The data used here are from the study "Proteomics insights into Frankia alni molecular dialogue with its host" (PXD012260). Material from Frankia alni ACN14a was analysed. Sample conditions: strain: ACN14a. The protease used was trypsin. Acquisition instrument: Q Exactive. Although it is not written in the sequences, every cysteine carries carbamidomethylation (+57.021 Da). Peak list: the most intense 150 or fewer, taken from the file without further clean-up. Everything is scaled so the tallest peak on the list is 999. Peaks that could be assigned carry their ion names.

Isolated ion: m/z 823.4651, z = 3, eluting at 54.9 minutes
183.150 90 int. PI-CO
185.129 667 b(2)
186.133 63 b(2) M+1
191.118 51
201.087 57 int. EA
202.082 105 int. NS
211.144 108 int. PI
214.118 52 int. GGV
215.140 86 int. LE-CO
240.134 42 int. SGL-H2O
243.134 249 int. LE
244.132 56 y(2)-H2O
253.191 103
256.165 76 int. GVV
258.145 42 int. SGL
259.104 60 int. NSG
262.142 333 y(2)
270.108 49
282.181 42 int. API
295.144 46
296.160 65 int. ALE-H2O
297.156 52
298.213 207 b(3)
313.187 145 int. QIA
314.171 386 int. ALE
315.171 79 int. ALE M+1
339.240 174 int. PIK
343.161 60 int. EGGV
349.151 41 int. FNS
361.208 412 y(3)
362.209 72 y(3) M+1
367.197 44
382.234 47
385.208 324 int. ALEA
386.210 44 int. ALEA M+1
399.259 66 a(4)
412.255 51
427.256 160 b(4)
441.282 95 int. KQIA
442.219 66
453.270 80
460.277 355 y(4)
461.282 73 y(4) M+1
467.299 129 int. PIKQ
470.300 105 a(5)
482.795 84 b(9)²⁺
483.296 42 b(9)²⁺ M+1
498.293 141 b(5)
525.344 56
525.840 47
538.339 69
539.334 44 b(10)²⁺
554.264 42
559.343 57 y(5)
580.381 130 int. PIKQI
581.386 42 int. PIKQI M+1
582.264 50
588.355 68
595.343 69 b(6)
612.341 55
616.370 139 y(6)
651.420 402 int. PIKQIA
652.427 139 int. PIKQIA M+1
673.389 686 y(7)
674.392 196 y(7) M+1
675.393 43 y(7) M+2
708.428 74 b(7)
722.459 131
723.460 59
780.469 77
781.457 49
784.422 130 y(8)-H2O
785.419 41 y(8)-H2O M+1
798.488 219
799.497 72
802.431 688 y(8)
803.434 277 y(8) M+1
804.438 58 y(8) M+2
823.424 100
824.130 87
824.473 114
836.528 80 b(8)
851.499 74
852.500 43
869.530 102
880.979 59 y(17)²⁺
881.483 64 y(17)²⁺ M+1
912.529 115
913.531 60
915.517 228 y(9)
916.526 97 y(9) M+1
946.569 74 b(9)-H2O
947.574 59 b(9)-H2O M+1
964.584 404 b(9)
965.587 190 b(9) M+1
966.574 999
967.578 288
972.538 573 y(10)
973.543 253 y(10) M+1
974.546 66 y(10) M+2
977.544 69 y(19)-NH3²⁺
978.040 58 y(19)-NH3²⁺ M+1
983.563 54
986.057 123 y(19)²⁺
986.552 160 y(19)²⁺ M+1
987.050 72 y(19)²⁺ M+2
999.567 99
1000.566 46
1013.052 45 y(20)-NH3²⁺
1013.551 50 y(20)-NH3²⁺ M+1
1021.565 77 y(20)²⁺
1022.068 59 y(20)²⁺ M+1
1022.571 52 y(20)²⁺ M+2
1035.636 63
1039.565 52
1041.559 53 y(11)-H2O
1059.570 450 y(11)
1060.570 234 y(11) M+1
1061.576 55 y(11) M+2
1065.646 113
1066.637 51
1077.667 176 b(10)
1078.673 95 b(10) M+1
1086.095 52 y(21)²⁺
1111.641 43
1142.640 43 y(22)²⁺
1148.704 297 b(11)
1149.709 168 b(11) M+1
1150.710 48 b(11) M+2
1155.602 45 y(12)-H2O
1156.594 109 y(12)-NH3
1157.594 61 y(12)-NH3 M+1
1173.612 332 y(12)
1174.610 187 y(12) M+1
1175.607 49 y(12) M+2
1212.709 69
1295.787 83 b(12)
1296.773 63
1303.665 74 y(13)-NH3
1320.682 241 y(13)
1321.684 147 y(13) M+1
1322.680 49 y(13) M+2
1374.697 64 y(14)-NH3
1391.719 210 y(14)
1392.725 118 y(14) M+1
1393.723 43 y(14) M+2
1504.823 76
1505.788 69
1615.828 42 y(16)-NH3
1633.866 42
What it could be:
- LALEAPIKQIAFNSGLEGGVVVDK (firm)
Mods: none; Theoretical neutral mass: 2467.3686 Da; Error: +2.0 ppm; Bonds covered: 21 of 23; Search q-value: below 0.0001